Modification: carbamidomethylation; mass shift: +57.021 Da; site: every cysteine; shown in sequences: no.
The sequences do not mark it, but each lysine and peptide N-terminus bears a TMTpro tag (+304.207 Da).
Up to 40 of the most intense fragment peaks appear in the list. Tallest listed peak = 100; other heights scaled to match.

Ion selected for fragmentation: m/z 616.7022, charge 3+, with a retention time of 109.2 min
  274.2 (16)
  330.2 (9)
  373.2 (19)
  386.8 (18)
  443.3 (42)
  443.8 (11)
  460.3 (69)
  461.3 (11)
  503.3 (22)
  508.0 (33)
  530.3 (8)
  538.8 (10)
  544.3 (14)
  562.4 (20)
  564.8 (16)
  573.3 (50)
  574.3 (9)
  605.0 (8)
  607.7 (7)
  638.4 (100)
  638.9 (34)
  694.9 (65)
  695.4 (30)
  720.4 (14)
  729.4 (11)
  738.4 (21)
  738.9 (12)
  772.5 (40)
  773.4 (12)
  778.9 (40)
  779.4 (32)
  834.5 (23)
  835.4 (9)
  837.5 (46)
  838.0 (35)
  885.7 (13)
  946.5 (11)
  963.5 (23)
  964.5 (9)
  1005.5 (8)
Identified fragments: b(9)(2+) at 638.4, y(4) at 460.3, b(10)(2+) at 694.9, y(5) at 573.3, b(13)(2+) at 837.5, y(4)-NH3 or b(6)(2+) at 443.3, b(12)-H2O(2+) at 778.9, b(5) at 772.5, b(7)(2+) at 508.0, y(8) at 963.5, y(7) at 834.5, b(11)(2+) at 738.4, b(3) at 562.4, y(3) at 373.2, b(5)(2+) at 386.8, b(8)(2+) at 564.8, y(2) at 274.2, y(6) at 720.4, b(3)-H2O at 544.3, b(6) at 885.7, b(5) iso1 at 773.4, y(4) iso1 at 461.3, b(11)-H2O(2+) at 729.4, y(8)-NH3 at 946.5, y(9)(2+) at 538.8, y(7) iso1 at 835.4, b(4)(2+) at 330.2, y(5) iso1 at 574.3, y(8) iso1 at 964.5
Proposed sequence: AVSPLIENFLSVVR, probability 99%
Molecular formula: C79[13C]7H143N19[15N]2O23
Monoisotopic mass: 1847.0841 Da
Bond coverage: 11 of 13
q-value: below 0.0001
Organism: Streptomyces formicae
Measured neutral mass: 1847.085 Da
Residues whose order the peaks leave open: A1-S3

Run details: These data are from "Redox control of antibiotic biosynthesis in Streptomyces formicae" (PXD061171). The specimen is from Streptomyces formicae. Conditions of this sample: material: whole-cell biomass; medium: SFM agar; time: 5 days growth. The proteins were cleaved with trypsin. The spectra come from Orbitrap Eclipse, and fragmentation was by CID. Fragment m/z values are accurate only to about 0.5.